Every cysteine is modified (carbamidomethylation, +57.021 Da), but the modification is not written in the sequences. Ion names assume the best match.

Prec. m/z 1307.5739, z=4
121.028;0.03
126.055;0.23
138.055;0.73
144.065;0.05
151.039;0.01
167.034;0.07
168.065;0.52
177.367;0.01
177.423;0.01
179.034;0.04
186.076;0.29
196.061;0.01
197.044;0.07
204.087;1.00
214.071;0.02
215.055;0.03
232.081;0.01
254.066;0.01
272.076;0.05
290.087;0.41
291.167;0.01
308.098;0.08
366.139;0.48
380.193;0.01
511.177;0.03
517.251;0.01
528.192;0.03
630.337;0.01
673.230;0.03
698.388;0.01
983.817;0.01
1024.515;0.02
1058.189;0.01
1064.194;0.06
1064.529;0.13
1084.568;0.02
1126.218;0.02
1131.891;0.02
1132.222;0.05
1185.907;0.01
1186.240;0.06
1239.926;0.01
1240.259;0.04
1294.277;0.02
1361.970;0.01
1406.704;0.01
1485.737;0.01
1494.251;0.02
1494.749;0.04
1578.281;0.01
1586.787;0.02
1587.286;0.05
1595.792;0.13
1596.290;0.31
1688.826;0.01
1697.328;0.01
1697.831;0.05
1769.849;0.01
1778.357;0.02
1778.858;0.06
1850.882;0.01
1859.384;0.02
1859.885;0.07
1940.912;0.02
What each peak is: {"HexNAc oxonium": 204.09, "HexNAc fragment oxonium": 138.06, "HexNAc-2H2O oxonium": 168.07, "HexHexNAc oxonium": 366.14, "Y1++ 13C": 1596.29, "HexNAc-H2O oxonium": 186.08, "Y1+++ 13C": 1064.53, "Y1++": 1595.79, "Y4++ 13C": 1859.89, "Y3++ 13C": 1778.86, "Y1+++": 1064.19, "Y2+++ 13C": 1132.22, "HexNAc fragment oxonium": 144.07, "Y2++ 13C": 1697.83, "Y0++ 13C": 1494.75, "Y4+++ 13C": 1240.26, "Hex2HexNAc oxonium": 528.19, "y9+": 1084.57, "Y3++": 1778.36, "Y2+++": 1131.89, "Y0++": 1494.25, "Y4++": 1859.38, "Y3+++": 1185.91, "b3+": 380.19, "y3+": 291.17, "b5+": 630.34, "Y2++": 1697.33, "y6+": 698.39, "b4+": 517.25, "Y4+++": 1239.93}
Peptide matches:
- ELHHLQEQNVSNVFLDKEEFFIGSK with an N-glycan of about 2239 Da, composition not settled, taking the precursor as the M+1 isotope peak [good]
Precursor neutral mass: 5226.266 Da

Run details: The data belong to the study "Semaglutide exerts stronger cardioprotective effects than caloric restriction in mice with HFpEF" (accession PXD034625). Organism(s): Mus musculus. Proteins from plasma digested with trypsin, peptides fractionated offline (Dionex Ultimate 3000), separated by Easy-nLC 1200 and measured on Orbitrap Exploris 480 or Q Exactive HF; DDA library runs, DIA for samples. Recorded for this sample: material: blood plasma. Enzymatic digestion was performed using trypsin. Dissociation method: HCD.